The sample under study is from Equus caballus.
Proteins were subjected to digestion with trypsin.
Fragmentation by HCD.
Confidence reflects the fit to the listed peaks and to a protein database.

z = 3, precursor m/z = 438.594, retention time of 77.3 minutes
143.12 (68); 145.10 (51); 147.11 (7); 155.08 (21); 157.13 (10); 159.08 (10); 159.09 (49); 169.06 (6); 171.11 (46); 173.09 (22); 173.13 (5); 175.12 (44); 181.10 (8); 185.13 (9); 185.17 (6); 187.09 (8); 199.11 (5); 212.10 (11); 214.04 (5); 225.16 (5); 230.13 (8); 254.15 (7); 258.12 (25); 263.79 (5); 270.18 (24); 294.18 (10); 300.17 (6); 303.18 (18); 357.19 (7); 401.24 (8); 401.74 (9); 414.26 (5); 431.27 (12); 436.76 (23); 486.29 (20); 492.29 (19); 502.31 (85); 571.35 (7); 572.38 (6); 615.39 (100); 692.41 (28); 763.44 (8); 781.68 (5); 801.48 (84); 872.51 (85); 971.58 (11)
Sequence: ATGIVAWLAKQR - 99%
Modifications: none; Elemental formula: C60H100N18O15; Calculated monoisotopic mass: 1312.7616 Da; Matched intensity: 84%; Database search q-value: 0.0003; Observed mass: 1312.760 Da; Order taken from the database: A1-T2, G3-I4
Fragment ions:
  143.12 internal GI-28
  145.10 a2
  155.08 b2-18
  157.13 internal LA-28
  159.08 internal TG
  159.09 immonium W
  171.11 internal GI
  173.09 b2
  175.12 y1
  185.13 internal LA
  212.10 b3-18
  230.13 internal AW-28
  258.12 internal AW
  270.18 internal GIV
  300.17 internal WL
  303.18 y2
  401.24 y6(2+)
  431.27 y3
  436.76 y7(2+)
  486.29 y8(2+)
  502.31 y4
  571.35 y10(2+)
  615.39 y5
  801.48 y6
  872.51 y7
  971.58 y8